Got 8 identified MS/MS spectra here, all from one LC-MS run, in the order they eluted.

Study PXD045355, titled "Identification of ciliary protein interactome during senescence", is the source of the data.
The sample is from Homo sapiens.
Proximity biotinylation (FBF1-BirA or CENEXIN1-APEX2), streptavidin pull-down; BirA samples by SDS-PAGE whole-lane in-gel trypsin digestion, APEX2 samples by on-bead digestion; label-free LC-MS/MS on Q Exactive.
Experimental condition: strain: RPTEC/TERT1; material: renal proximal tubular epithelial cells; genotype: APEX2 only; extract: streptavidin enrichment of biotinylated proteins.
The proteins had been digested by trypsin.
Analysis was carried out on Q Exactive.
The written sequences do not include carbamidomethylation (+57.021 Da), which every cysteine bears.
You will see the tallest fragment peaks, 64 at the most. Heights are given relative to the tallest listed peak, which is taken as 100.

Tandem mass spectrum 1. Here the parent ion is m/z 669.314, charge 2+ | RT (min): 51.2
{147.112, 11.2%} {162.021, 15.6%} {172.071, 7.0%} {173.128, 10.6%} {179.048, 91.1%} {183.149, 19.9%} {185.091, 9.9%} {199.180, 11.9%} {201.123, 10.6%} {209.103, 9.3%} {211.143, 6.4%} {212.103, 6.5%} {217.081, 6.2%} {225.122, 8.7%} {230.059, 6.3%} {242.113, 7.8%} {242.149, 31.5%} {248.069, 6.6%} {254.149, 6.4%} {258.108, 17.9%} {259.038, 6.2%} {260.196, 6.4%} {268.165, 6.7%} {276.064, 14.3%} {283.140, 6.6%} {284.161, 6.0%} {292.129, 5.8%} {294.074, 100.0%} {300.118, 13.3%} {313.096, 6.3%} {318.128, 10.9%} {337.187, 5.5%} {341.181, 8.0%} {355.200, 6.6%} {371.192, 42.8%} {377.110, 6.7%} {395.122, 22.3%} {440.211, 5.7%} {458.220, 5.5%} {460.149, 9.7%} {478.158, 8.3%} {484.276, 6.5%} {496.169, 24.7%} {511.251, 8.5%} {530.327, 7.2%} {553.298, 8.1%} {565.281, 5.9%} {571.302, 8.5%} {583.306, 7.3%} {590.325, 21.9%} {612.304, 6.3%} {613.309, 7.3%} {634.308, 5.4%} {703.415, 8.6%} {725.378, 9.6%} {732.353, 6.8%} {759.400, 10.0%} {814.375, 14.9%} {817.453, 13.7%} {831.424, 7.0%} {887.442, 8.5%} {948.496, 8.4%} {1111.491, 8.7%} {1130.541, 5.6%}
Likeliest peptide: IQELSATVTTDC
ID confidence: 0.99
Other candidates: none
Theoretical neutral mass: 1336.6180 Da
Annotation:
294.074,y2
179.048,y1
371.192,b3
242.149,b2
496.169,y4
395.122,y3
258.108,int(QE)
276.064,y2-H2O
300.118,int(TTD-H2O)
318.128,int(TTD)
201.123,int(LS)
173.128,int(LS-CO)
725.378,b7-H2O
225.122,b2-NH3
571.302,b5
478.158,y4-H2O
553.298,b5-H2O
377.110,y3-H2O
484.276,b4
217.081,int(TD)
458.220,int(QELS)

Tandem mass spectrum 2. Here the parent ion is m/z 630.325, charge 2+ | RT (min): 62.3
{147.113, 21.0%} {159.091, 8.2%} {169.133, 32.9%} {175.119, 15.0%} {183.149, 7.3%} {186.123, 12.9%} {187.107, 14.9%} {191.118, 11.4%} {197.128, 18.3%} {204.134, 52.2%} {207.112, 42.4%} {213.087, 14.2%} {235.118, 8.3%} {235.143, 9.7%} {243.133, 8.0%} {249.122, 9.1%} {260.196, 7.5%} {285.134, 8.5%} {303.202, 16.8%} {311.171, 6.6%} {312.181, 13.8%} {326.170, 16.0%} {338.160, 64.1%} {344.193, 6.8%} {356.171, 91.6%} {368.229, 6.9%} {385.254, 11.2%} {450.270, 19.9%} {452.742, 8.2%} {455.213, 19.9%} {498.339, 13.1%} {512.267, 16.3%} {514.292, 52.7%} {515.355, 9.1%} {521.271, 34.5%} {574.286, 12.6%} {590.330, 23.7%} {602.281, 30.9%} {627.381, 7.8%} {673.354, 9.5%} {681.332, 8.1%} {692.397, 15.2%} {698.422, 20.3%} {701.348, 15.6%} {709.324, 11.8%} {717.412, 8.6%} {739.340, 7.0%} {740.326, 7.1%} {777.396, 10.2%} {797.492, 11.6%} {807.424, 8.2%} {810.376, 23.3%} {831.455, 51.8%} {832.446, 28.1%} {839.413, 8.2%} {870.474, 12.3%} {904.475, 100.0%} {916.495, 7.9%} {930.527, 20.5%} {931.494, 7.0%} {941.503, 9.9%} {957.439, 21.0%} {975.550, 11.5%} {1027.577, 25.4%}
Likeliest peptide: AFHPDLEFVGK
ID confidence: 0.99
Other candidates: none
Theoretical neutral mass: 1258.6346 Da
Annotation:
904.475,y8
356.171,b3
338.160,b3-H2O
204.134,y2
521.271,y9(2+)
602.281,int(PDLEF)
810.376,b7
147.113,y1
957.439,b8
450.270,y4
455.213,int(PDLE)
303.202,y3
512.267,y9-H2O(2+)
326.170,int(PDL)
701.348,int(PDLEFV)
692.397,y6
187.107,y2-NH3
213.087,int(PD)
186.123,y2-H2O
191.118,a2
285.134,int(FH)
235.118,int(HP)
807.424,y7
452.742,y8(2+)
681.332,b6
243.133,int(LE)

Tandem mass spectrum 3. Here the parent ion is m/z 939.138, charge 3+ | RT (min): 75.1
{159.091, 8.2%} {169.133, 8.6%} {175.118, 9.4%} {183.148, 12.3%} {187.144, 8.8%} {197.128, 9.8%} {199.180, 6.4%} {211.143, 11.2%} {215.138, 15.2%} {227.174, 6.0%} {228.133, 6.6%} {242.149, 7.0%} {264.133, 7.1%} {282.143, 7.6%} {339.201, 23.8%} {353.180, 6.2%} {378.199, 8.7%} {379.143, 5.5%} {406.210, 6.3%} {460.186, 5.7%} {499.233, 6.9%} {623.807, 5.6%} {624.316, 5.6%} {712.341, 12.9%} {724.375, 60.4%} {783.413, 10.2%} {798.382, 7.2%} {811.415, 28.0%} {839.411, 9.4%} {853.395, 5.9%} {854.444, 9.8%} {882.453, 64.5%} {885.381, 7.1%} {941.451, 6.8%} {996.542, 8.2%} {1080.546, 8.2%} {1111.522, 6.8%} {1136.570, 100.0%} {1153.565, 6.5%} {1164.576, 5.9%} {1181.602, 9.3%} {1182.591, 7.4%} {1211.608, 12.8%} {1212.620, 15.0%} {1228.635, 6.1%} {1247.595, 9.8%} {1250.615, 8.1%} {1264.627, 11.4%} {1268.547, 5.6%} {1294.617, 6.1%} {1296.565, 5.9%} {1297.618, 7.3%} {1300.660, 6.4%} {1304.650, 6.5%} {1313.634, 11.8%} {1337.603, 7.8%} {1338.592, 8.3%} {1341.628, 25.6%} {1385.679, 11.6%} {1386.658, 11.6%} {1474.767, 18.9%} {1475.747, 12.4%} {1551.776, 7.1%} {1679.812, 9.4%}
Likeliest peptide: RANNNAAVAPTTCPLQPVTDPFAFSR
ID confidence: 0.90
Other candidates: none
Theoretical neutral mass: 2814.3871 Da
Annotation:
1136.570,y10
882.453,b9
724.375,y6
811.415,b8
1341.628,b13
339.201,int(PLQ)
1474.767,y13
712.341,b7
183.148,int(PL-CO)
1313.634,a13
1264.627,y11
211.143,int(PL)
197.128,int(PV)
1247.595,y11-NH3
839.411,y7
175.118,y1
1679.812,b16
1181.602,b12
169.133,int(PV-CO)
1080.546,b11
1551.776,b15
242.149,int(LQ)
499.233,int(CPLQ)
406.210,b8(2+)
1294.617,y24(2+)
1164.576,b12-NH3
460.186,int(PTTC)
623.807,y11-H2O(2+)

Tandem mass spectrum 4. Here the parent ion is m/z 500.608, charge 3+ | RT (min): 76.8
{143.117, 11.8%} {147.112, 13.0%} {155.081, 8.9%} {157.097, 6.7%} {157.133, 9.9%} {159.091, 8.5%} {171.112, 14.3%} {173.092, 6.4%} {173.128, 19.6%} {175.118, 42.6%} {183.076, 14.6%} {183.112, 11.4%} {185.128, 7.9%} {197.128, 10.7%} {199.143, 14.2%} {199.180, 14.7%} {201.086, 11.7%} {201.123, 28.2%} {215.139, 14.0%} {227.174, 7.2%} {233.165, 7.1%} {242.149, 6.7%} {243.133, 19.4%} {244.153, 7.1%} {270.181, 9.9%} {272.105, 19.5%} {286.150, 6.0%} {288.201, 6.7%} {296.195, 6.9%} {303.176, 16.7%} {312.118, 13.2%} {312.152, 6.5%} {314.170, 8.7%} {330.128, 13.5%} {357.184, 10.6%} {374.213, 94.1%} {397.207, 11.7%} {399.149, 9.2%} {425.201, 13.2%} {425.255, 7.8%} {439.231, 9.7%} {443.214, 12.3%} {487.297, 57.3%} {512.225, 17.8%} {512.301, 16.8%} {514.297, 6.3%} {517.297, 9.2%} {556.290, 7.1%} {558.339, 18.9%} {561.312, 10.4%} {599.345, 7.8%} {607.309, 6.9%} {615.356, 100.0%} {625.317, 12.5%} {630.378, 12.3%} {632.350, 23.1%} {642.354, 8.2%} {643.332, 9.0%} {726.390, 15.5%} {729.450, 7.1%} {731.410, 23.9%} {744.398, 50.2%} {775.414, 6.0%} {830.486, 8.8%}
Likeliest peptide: EAEILSLEGAIAQR
ID confidence: 0.99
Other candidates: none
Theoretical neutral mass: 1498.7991 Da
Annotation:
615.356,y6
374.213,y3
487.297,y4
744.398,y7
175.118,y1
201.123,int(LS)
173.128,int(LS-CO)
243.133,int(EI)
558.339,y5
303.176,y2
726.390,y7-H2O
199.180,int(IL-CO)
183.076,b2-H2O
215.139,int(EI-CO)
330.128,b3
425.201,b4-H2O
312.118,b3-H2O
625.317,b6-H2O
443.214,b4
201.086,b2
183.112,int(LS-H2O)
357.184,y3-NH3
157.133,int(AI-CO)
643.332,b6
314.170,int(AEI)
185.128,int(AI)
227.174,int(IL)
556.290,b5
244.153,y4(2+)
242.149,int(GAI)
173.092,a2
286.150,y2-NH3

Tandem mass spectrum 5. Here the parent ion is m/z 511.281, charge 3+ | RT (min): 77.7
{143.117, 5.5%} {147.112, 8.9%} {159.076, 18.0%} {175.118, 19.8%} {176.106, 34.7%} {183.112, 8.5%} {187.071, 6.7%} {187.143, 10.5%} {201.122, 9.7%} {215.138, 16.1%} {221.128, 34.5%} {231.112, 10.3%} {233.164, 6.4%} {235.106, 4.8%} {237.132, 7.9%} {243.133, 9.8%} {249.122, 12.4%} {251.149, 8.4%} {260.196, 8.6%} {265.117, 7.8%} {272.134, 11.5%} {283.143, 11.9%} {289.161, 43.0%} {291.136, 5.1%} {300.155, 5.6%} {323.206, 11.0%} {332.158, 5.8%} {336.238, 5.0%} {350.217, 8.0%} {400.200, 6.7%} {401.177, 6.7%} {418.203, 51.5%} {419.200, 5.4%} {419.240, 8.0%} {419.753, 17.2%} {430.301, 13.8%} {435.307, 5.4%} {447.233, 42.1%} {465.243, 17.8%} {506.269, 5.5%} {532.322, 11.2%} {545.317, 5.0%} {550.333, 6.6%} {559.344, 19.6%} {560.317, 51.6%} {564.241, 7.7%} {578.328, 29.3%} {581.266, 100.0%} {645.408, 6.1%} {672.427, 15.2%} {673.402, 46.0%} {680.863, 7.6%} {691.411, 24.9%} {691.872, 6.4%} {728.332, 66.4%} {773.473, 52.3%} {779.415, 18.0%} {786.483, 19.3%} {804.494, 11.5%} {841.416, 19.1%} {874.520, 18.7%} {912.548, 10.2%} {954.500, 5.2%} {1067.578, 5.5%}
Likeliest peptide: EVVHLILFYENR
ID confidence: 0.99
Other candidates: none
Theoretical neutral mass: 1530.8195 Da
Annotation:
581.266,y4
728.332,y5
560.317,b5-H2O
418.203,y3
673.402,b6-H2O
289.161,y2
447.233,b4-H2O
578.328,b5
691.411,b6
175.118,y1
786.483,b7-H2O
841.416,y6
465.243,b4
804.494,b7
272.134,y2-NH3
201.122,a2
251.149,int(HL)
350.217,int(VHL)
237.132,int(VH)
564.241,y4-NH3
401.177,y3-NH3
550.333,a5
1067.578,y8
954.500,y7
291.136,y4(2+)
Likely co-fragmented peptide: FTTLEGLLK, 2+, precursor 511.30. Ions: y1 147.112, b2 249.122, y2 260.196, y4 430.301, y5 559.344, y6 672.427, y7 773.473, y8 874.520

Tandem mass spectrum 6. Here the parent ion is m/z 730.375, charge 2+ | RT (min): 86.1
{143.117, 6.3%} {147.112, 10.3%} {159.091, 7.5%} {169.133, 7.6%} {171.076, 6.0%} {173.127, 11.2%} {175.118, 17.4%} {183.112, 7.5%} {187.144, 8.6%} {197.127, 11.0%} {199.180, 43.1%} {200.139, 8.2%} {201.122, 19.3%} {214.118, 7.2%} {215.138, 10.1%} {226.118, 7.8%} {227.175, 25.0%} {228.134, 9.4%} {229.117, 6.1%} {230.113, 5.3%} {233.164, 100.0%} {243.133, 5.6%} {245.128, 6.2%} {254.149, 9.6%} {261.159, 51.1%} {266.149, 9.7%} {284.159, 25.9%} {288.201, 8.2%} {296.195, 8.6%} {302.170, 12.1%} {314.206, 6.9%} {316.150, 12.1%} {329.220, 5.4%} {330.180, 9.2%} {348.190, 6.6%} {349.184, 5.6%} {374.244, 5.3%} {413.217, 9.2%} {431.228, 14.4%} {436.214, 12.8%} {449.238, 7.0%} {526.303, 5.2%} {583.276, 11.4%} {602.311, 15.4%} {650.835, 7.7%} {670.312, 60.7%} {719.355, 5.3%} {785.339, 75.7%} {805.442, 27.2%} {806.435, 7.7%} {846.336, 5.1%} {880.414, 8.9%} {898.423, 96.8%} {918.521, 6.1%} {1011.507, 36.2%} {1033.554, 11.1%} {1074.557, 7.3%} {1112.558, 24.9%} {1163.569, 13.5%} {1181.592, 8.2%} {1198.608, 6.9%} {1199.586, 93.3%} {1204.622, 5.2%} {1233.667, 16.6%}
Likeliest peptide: FLSTLLDSFSSSR
ID confidence: 0.99
Other candidates: none
Theoretical neutral mass: 1458.7355 Da
Annotation:
233.164,a2
898.423,y8
1199.586,y11
785.339,y7
670.312,y6
261.159,b2
1011.507,y9
284.159,int(LST-H2O)
1112.558,y10
201.122,int(LS)
175.118,y1
431.228,b4-H2O
436.214,y4
316.150,int(LDS)
302.170,int(LST)
583.276,y5
173.127,int(LS-CO)
197.127,int(TL-H2O)
215.138,int(TL)
330.180,b3-H2O
880.414,y8-H2O
187.144,int(TL-CO)
183.112,int(LS-H2O)
449.238,b4
1198.608,b11
348.190,b3
229.117,int(LD)
349.184,y3
Likely co-fragmented peptide: IISLDLPVAEVYK, 2+, precursor 730.42. Ions: y1 147.112, b2 227.175, b3 314.206, y7 805.442, y8 918.521, y9 1033.554, y11 1233.667

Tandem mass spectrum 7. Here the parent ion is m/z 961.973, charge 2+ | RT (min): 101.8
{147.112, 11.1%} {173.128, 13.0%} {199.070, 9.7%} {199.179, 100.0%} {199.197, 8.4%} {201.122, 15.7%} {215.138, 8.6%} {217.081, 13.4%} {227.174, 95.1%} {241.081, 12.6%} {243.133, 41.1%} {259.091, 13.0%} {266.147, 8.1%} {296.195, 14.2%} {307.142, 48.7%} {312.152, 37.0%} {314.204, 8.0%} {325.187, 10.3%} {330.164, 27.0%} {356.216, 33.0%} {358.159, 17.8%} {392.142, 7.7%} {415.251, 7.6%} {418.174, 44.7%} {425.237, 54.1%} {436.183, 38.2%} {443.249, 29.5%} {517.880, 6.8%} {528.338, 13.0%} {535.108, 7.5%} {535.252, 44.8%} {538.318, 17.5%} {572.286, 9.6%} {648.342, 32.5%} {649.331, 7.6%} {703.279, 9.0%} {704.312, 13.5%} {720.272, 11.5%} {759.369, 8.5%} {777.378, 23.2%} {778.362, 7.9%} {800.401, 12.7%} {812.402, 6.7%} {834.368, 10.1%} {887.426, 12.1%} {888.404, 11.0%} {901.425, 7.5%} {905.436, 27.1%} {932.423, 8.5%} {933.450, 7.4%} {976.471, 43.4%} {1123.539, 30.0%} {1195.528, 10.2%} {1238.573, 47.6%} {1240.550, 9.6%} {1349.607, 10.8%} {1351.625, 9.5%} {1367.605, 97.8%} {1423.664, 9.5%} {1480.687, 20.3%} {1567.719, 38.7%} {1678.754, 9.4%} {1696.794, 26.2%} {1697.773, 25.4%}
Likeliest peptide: ILESIEDFAQELVECK
ID confidence: 0.99
Other candidates: none
Theoretical neutral mass: 1921.9343 Da
Annotation:
199.179,a2
1367.605,y11
227.174,b2
425.237,b4-H2O
307.142,y2
1238.573,y10
535.252,y4
418.174,y3-H2O
976.471,y8
243.133,int(LE)
1567.719,y13
436.183,y3
312.152,int(LES-H2O)
356.216,b3
648.342,y5
1123.539,y9
443.249,b4
905.436,y7
330.164,int(LES)
777.378,y6
1480.687,y12
358.159,int(IED)
538.318,b5-H2O
201.122,int(SI)
217.081,int(ES)
173.128,int(SI-CO)
800.401,b7
887.426,y7-H2O
147.112,y1
888.404,y7-NH3
1349.607,y11-H2O
199.070,int(ES-H2O)
1678.754,y14-H2O
215.138,int(LE-CO)
759.369,y6-H2O
392.142,int(EDF)
415.251,a4

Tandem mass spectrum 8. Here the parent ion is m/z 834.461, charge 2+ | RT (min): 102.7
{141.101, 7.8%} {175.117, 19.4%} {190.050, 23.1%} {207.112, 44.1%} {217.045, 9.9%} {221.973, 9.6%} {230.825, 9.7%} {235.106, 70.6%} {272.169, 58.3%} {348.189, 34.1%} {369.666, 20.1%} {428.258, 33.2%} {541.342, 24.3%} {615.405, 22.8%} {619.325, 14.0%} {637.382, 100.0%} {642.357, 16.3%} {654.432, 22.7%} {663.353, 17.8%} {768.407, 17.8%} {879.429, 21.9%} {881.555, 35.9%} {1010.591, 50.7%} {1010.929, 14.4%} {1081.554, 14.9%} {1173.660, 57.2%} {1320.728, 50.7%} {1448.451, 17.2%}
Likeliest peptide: SFIFYENLLLGVPR
ID confidence: 0.99
Other candidates: none
Theoretical neutral mass: 1666.9083 Da
Annotation:
235.106,b2
272.169,y2
1173.660,y10
1010.591,y9
1320.728,y11
207.112,a2
881.555,y8
348.189,b3
428.258,y4
541.342,y5
654.432,y6
175.117,y1